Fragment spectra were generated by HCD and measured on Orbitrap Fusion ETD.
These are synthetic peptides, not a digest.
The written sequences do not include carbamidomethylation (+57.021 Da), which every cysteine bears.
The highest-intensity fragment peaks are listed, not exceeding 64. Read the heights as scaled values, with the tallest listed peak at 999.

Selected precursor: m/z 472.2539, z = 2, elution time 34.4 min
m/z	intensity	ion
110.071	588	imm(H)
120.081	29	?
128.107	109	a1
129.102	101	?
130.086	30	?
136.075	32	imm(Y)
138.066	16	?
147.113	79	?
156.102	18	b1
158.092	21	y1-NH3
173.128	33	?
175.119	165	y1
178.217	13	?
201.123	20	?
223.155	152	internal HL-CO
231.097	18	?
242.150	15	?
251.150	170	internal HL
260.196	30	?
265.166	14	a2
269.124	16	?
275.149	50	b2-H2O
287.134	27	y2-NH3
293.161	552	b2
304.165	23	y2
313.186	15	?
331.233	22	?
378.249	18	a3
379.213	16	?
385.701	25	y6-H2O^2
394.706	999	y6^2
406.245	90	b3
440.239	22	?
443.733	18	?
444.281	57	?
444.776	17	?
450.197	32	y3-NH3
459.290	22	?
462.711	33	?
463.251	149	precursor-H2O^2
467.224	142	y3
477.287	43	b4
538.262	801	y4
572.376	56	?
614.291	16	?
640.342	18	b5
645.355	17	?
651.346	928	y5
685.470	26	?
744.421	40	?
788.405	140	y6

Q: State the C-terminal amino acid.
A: Arginine, i.e. R.

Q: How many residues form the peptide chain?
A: The peptide is 7 residues long.

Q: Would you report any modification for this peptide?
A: Yes, report acetylation on the N-terminus.

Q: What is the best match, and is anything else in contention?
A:
1) [+42.0106]-IHLAYER (90%)

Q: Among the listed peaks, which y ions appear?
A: y1, y2, y3, y4, y5 and y6.

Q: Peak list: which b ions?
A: b1, b2, b3, b4 and b5.

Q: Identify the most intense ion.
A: Ion: y6^2. m/z: 394.706. Corresponds to the last 6 residues (HLAYER), charge 2+.